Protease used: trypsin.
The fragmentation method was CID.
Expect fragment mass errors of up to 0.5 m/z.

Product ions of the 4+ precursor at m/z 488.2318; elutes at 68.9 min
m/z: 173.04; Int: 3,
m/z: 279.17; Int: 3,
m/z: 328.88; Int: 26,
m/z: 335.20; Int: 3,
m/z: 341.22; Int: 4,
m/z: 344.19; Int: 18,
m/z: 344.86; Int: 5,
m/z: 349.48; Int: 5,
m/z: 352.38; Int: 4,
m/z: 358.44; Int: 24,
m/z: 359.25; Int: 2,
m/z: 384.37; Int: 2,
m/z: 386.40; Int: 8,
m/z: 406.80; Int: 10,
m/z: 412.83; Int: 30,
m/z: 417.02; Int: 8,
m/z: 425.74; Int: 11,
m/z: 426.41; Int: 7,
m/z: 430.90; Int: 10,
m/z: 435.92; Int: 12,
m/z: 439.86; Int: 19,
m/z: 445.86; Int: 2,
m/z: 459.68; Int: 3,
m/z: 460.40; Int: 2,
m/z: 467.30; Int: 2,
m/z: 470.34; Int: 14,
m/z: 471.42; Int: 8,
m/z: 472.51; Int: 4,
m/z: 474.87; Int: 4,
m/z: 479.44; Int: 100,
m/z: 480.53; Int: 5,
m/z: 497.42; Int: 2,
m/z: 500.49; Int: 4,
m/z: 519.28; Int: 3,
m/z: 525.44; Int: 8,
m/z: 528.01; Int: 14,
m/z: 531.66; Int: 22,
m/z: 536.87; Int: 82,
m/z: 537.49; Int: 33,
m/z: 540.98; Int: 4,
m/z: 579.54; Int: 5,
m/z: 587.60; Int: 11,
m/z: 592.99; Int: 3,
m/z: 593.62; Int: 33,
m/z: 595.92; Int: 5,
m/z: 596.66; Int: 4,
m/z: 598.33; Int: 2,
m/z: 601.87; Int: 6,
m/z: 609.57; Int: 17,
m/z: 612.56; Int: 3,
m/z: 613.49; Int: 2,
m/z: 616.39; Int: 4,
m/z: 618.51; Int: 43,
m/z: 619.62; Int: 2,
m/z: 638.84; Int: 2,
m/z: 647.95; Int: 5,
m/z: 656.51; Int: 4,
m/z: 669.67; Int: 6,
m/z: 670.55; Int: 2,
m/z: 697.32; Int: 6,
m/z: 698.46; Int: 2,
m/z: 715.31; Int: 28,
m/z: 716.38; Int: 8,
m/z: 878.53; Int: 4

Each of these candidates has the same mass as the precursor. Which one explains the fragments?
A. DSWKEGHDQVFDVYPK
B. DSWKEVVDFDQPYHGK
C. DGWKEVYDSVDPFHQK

C.

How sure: 0.99
Assigned peaks:
479.44 y8++
536.87 y9++
618.51 y10++
593.62 y14+++
412.83 y10+++
715.31 b6+
328.88 y5++
358.44 b6++ or y9+++
531.66 y13+++ or b9-H2O++
439.86 b7++ or y11-H2O+++
470.34 y8-H2O++ or b4-NH3+
435.92 y7++
716.38 b6+ isotope
697.32 b6-H2O+
647.95 b11++
616.39 b5+
341.22 b3-H2O+
878.53 b7+
173.04 b2+
698.46 b6-H2O+ isotope
598.33 b5-H2O+